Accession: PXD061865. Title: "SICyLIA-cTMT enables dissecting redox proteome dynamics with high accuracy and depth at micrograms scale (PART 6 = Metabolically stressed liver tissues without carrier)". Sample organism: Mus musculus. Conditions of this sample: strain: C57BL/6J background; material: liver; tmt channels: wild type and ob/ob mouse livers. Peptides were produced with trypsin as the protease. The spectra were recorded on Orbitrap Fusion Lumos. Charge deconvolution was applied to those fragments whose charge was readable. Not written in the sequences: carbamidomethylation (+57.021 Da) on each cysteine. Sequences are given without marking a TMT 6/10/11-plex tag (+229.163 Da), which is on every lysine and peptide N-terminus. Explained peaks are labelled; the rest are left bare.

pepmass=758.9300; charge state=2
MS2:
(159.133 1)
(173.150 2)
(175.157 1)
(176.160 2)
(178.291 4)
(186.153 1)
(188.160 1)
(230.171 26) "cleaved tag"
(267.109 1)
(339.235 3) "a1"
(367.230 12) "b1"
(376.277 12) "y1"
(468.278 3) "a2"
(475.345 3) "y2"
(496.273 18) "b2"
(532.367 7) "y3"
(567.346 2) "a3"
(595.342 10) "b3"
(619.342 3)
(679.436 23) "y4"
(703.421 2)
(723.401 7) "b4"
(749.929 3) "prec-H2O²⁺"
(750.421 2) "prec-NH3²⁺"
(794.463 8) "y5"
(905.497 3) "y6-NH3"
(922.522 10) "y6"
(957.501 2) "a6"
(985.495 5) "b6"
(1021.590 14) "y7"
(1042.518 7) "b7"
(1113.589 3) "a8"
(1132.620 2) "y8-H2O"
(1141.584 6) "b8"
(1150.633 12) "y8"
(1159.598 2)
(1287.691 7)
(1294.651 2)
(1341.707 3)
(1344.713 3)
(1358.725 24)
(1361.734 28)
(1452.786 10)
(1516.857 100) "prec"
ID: HEVQDFGVK - 99%
Molecular formula: C63[13C]8H111N15[15N]2O19; Theoretical neutral mass: 1515.8451 Da; Mass error: +0.2 ppm; Share of listed intensity explained: 75%; Bond coverage: 8 of 8; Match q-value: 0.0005; From protein: 17-beta-hydroxysteroid dehydrogenase type 6 (Hsd17b6, Q9R092); Location: 192-200; Species: Mus musculus